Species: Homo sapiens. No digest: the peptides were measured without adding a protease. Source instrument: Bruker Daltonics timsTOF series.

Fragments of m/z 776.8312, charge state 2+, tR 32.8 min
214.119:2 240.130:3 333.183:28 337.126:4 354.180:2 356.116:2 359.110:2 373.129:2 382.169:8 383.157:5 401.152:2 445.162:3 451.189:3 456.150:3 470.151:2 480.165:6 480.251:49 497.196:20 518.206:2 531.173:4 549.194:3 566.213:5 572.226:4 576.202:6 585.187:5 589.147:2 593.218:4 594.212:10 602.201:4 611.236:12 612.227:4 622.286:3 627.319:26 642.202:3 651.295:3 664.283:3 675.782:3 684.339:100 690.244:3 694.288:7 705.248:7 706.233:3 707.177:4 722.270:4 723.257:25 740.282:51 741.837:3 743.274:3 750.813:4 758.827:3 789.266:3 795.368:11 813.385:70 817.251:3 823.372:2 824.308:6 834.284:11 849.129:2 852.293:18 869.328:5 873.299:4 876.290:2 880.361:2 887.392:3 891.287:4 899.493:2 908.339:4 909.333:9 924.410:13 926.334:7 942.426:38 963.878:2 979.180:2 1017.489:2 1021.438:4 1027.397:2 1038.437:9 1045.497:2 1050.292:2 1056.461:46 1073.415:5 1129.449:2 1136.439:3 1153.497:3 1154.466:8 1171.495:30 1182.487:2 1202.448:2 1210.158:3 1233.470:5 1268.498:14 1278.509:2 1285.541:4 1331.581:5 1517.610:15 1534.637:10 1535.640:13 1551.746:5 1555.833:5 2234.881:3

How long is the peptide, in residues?
It contains 14 residues.

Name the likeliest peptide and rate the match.
[Gln->pyro-Glu]-QGVNDNEEGFFSAR
Assignment confidence: near certain, 99%

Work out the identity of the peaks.
ion	m/z
internal VN	214.119
a3	240.130
y3	333.183
a4	354.180
internal NEE	373.129
b4	382.169
b5-NH3	480.165
y4	480.251
b5	497.196
b6-H2O	593.218
b6-NH3	594.212
b6	611.236
y5	627.319
y6	684.339
b7-H2O	722.270
b7-NH3	723.257
b7	740.282
y7-H2O	795.368
y7	813.385
b8-NH3	852.293
b8	869.328
b9-H2O	908.339
b9-NH3	909.333
y8-H2O	924.410
b9	926.334
y8	942.426
y9-H2O	1038.437
y9	1056.461
b10	1073.415
y10-H2O	1153.497
y10-NH3	1154.466
y10	1171.495
b11-H2O	1202.448
y11-NH3	1268.498
y11	1285.541

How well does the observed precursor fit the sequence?
Calculated m/z 776.8368 implies an error of -7.2 ppm.

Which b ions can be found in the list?
b4, b5, b6, b7, b8, b9 and b10.